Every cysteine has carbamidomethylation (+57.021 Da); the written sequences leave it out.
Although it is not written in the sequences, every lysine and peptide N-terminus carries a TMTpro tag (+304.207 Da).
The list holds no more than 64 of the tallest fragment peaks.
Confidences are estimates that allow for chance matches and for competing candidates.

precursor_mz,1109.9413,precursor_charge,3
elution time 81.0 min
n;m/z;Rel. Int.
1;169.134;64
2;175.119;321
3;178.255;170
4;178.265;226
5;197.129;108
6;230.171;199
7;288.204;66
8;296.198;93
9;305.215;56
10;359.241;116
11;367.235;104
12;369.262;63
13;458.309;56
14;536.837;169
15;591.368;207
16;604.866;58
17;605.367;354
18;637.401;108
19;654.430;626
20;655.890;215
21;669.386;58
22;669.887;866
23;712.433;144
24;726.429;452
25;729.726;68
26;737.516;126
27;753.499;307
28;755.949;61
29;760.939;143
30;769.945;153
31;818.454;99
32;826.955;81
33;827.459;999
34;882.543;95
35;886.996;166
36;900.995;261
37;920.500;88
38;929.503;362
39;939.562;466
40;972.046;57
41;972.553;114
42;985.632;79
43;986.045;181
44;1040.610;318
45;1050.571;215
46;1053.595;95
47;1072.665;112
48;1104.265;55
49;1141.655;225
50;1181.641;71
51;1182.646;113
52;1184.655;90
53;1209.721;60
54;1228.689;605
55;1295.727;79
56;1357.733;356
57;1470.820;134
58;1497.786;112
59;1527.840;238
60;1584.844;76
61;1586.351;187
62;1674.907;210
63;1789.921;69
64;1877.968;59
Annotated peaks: 175.119 is y1 | 288.204 is y2 | 359.241 is y3 | 458.309 is y4 | 654.430 is y6 | 753.499 is y7 | 882.543 is y8 | 939.562 is y9 | 1040.610 is y10 | 1141.655 is y11 | 1228.689 is y12 | 1357.733 is y13 | 1470.820 is y14 | 1527.840 is y15 | 1674.907 is y16 | 1789.921 is y17 | 737.516 is b1 | 369.262 is b1++ | 985.632 is b3 | 1072.665 is b4 | 536.837 is b4++ | 1209.721 is b5 | 605.367 is b5++ | 669.887 is b6++ | 726.429 is b7++ | 769.945 is b8++ | 827.459 is b9++ | 900.995 is b10++ | 929.503 is b11++ | 986.045 is b12++ | 1050.571 is b13++ | 637.401 is y6-NH3 | 760.939 is b8-H2O++ | 818.454 is b9-H2O++ | 920.500 is b11-H2O++ | 1104.265 is p-NH3+++ | 169.134 is internal VP-CO | 197.129 is internal VP | 296.198 is internal VPV | 367.235 is internal PVVA | 305.215 is whole tag
Assignment: KTFSHELSDFGLESTTGEVPVVAIR (99%)
Modified residues: only the fixed ones; Elemental formula: C137[13C]14H241N33[15N]4O46; Precursor error: +0.4 ppm; Cleavages seen: 22 of 24; Protein: Protein disulfide-isomerase A3 (Pdia3, P27773); Residues whose order the peaks leave open: T2-F3, P20-V21

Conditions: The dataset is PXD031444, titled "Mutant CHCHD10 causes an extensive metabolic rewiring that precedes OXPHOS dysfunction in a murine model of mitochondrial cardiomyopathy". The specimen is from Mus musculus. The enzyme used for digestion was trypsin. Spectra were recorded on Orbitrap Fusion Lumos using HCD fragmentation.